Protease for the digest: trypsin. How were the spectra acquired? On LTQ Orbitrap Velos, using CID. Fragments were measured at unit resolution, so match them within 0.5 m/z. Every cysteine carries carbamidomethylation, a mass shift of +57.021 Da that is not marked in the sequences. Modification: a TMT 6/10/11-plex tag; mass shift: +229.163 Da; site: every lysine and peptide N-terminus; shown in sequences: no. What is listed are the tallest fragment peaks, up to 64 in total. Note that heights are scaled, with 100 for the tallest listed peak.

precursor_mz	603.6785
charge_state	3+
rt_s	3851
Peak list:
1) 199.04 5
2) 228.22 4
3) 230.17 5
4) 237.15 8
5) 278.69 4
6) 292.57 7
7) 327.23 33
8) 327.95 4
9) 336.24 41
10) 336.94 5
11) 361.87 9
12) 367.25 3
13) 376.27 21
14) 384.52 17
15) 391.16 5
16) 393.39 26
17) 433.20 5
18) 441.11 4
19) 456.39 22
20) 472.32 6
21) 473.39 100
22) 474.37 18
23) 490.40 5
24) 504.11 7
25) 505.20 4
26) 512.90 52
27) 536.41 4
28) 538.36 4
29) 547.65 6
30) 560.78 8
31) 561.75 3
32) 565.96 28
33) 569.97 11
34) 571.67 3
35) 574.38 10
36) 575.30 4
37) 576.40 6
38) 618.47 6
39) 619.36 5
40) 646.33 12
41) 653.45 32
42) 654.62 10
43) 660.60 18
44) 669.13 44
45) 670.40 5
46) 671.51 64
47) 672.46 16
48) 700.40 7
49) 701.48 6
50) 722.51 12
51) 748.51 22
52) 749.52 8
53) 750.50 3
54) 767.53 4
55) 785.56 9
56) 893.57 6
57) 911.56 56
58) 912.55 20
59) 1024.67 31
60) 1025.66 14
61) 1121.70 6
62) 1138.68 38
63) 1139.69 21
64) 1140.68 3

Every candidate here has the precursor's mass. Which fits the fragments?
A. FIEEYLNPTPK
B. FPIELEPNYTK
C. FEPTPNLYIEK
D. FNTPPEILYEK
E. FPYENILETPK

Option A, FIEEYLNPTPK. The b and y ion matches total 15 for A, 4 for B, 4 for C, 4 for D and 5 for E.

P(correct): 99%
Labelled peaks: y4 2+ = 336.24; y1 = 376.27; y5-H2O 2+ = 384.52; y5 2+ = 393.39; b5 2+ or y2-NH3 = 456.39; b2-H2O = 472.32; y2 = 473.39; y2 isotope = 474.37; b2 = 490.40; b6 2+ = 512.90; b7-H2O 2+ = 560.78; b7 2+ = 569.97; y3 = 574.38; y3 isotope = 575.30; b8 2+ = 618.47; y4-H2O = 653.45; y4-H2O isotope = 654.62; y9 2+ = 660.60; b9 2+ = 669.13; y4 = 671.51; y4 isotope = 672.46; b4 = 748.51; b4 isotope = 749.52; y5-H2O = 767.53; y5 = 785.56; b5-H2O = 893.57; b5 = 911.56; b5 isotope = 912.55; b6 = 1024.67; b6 isotope = 1025.66; b7 = 1138.68; b7 isotope = 1139.69